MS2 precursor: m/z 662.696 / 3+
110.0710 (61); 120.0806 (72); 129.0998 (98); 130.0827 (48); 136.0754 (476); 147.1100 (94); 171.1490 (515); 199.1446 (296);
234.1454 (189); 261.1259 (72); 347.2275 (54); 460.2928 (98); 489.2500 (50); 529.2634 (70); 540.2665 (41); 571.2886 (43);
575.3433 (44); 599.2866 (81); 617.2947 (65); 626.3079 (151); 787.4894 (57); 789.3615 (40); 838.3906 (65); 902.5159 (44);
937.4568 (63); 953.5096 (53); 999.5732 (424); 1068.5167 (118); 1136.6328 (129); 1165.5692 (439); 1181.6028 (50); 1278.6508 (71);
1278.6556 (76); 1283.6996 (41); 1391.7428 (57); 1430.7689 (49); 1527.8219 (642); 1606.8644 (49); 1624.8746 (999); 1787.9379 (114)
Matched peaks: 234.1454 y2, 347.2275 y3, 575.3433 y5, 787.4894 y7, 902.5159 y8, 999.5732 y9, 1136.6328 y10, 1283.6996 y11, 1430.7689 y12, 1527.8219 y13, 1624.8746 y14, 1787.9379 y15, 199.1446 b2, 1606.8644 y14-H2O, 171.1490 a2, 261.1259 YP internal, 489.2500 PPFF internal, 540.2665 PDVID internal, 626.3079 PPFFH internal, 110.0710 imm H, 120.0806 imm F, 136.0754 imm Y
Ranked matches:
  VVYPPFFHPDVIDLLSK (very high, 99%)
PTMs: none
Molecular formula: C98H144N20O24
Intensity explained: 74%
Backbone bonds with an ion: 12 of 16
Measured neutral mass: 1985.066 Da

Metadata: The digest was prepared with trypsin.